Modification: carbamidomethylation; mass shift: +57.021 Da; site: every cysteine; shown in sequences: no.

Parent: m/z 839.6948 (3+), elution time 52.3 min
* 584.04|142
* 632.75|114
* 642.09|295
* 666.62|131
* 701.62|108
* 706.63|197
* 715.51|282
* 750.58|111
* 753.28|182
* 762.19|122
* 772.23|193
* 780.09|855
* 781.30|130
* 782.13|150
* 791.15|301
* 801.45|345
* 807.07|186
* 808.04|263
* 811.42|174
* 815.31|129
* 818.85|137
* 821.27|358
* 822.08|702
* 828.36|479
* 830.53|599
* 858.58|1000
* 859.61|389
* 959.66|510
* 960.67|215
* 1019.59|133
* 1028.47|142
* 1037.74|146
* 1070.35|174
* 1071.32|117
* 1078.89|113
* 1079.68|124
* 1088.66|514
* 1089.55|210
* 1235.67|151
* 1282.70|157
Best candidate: NEPRSSDS[Phospho]EEAFETPESTTPVK [0.30]; NEPRSS[Phospho]DSEEAFETPESTTPVK [0.30]; NEPRS[Phospho]SDSEEAFETPESTTPVK [0.25]
These differ only in where the modification sits.
Assignments for the leading candidate:
642.09  b11++
666.62  b12-H3PO4++
715.51  b12++
780.09  b13++
830.53  b14++
858.58  y8
859.61  y8 isotope
959.66  y9
960.67  y9 isotope
1028.47  b18-H2O++
1037.74  b18++
1088.66  y10
1089.55  y10 isotope
1235.67  y11
1282.70  b11

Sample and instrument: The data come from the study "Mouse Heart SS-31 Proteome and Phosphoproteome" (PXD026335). Sample: Mus musculus. The protease here was trypsin. The experiment used CID for fragmentation. MS2 resolution: low (0.5 m/z tolerance).